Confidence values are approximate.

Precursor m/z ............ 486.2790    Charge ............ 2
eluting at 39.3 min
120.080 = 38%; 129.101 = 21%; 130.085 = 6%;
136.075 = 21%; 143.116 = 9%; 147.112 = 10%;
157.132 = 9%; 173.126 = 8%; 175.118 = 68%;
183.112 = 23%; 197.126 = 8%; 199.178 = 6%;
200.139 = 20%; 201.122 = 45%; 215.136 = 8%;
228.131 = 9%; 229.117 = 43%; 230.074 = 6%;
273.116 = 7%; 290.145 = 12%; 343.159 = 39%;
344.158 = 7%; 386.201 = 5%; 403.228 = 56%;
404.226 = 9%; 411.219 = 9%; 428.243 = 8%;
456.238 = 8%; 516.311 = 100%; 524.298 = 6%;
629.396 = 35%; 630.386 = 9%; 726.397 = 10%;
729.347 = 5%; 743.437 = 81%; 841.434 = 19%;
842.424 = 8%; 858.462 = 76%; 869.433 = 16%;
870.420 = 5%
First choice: LDNLLLDR
Estimated probability: 99%
Alternative assignments: none in contention
Calculated mass: 970.5447 Da | Error: -1.3 ppm | Matched intensity: 71% | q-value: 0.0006 | Organism: Caenorhabditis elegans | Measured neutral mass: 970.543 Da | Order not shown by the fragments: none
Ions assigned:
175.118 → y_1
290.145 → y_2
403.228 → y_3
516.311 → y_4
629.396 → y_5
743.437 → y_6
858.462 → y_7
229.117 → b_2
343.159 → b_3
456.238 → b_4
273.116 → y_2-17
386.201 → y_3-17
841.434 → y_7-17
201.122 → a_2
200.139 → NL-28 internal
228.131 → NL internal
230.074 → DN internal

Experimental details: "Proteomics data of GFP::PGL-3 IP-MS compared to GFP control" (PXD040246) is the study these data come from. This sample is of Caenorhabditis elegans origin. The sample: material: embryos; treatment: heat stress (26 °C); extract: GFP-Trap immunoprecipitation. Digestion enzyme: trypsin. Tandem mass spectra were obtained on Orbitrap Exploris 480 by means of HCD fragmentation.